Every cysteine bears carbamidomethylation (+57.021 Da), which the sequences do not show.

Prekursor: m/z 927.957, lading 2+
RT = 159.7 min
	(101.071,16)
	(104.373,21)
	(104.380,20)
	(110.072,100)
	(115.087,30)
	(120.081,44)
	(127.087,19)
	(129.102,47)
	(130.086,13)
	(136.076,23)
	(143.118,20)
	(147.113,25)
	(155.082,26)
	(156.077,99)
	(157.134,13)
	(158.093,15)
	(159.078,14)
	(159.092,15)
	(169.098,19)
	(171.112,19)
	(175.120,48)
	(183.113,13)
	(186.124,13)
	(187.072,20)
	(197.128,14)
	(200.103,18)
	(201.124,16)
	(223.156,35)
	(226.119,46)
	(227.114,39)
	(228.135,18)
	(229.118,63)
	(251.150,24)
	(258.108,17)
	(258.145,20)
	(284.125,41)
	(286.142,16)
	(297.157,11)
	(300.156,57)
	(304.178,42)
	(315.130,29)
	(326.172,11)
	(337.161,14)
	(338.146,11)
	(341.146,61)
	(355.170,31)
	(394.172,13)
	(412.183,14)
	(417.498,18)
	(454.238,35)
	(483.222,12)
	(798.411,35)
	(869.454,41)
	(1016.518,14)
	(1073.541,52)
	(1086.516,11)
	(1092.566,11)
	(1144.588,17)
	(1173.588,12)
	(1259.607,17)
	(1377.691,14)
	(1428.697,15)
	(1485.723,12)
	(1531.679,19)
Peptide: IDAAGPADAGFAGTSVVQAH (prob. 99%)
PTMs: none
Share of listed intensity explained: 55%
Backbone bonds with an ion: 12 of 19
Protein match: Hydantoinase B/oxoprolinase (L490_2794, A0ABR4RJK1)
Protein positions: 1071-1090
Measured neutral mass: 1853.899 Da
Peptide ends: one end was not made by the enzyme
Ion assignments: 156.077 y1 +H, 227.114 y2 +A, 355.170 y3 +Q, 454.238 y4 +V, 798.411 y8, 869.454 y9 +A, 1016.518 y10 +F, 1073.541 y11 +G, 1144.588 y12 +A, 1259.607 y13 +D, 229.118 b2 +ID, 300.156 b3 +A, 337.161 y3-H2O, 338.146 y3-NH3, 201.124 a2, 200.103 internal-AAG, 226.119 internal-AGP, 258.108 internal-DAA, 284.125 internal-PAD, 297.157 internal-AAGP, 315.130 internal-DAAG, 341.146 internal-GPAD, 412.183 internal-PADAG, 101.071 immonium Q, 110.072 immonium H, 120.081 immonium F

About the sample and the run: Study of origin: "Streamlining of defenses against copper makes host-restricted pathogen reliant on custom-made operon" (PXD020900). This sample is of Bordetella bronchiseptica origin. French press lysis; ultracentrifugation into soluble and insoluble fractions; short SDS-PAGE stacking, one gel slice per sample, in-gel trypsin digestion; nanoLC C18 500 mm, 170 min gradient; Q Exactive HCD top-15 DDA. Sample details: material: cells; medium: Stainer-Scholte medium. The proteins had been digested by trypsin. Spectra from Q Exactive.